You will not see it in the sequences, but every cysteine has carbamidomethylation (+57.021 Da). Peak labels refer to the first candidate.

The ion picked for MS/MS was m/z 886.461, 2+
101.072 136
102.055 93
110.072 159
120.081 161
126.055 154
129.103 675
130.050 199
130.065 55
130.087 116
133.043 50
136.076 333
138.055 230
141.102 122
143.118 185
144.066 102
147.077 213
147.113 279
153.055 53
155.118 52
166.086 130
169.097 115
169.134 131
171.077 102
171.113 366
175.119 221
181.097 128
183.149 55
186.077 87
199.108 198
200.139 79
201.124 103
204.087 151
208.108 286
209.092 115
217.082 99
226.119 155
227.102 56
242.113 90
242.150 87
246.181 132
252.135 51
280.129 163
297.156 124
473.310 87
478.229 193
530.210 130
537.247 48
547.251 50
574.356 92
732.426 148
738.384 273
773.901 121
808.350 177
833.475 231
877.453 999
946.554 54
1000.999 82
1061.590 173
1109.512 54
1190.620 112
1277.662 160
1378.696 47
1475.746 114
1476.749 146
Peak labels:
ion	m/z
parent-18(2+)	877.453
y1-18	129.103
internal PT-28	171.113
b2-18	208.108
y1	147.113
y14(2+)	738.384
y8	833.475
internal PT	199.108
b5-17	478.229
b8-18	808.350
y10	1061.590
b3-17	280.129
y12	1277.662
b2	226.119
y7	732.426
y14 isotope	1476.749
a1	101.072
y2	246.181
internal PTSED	530.210
internal PT-18	181.097
b3	297.156
internal PA-28	141.102
y15(2+)	773.901
y1-17	130.087
internal PA	169.097
b2-17	209.092
y14	1475.746
y11	1190.620
internal SE	217.082
immonium E	102.055
y5	574.356
y4	473.310
b11-18	1109.512
y9	946.554
y13	1378.696
Proposed sequence: QPAPTSEDLTSATNIVK - near certain
Formula: C75H126N20O29 | Share of listed intensity explained: 66% | Protein: Alpha-2-macroglobulin (A2M, P01023) | Position in protein: 1220-1236

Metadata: The biological source of the sample is Homo sapiens. The study characterizes chondroitin sulfate linkage and heavy-chain cross-linkage region glycopeptides of the inter-alpha-trypsin inhibitor complex (bikunin) from human plasma, urine and cerebrospinal fluid. Tryptic glycopeptides were enriched by strong anion exchange with stepwise NaCl elution, partially depolymerized with chondroitinase ABC, and analyzed by LC-MS/MS under varying HCD conditions, including sodium adduct analysis and beta elimination. Conditions of this sample: material: plasma; extract: strong anion exchange eluate, 1.6 M NaCl, chondroitinase ABC; method: Q Exactive, HCD. Dissociation method: HCD.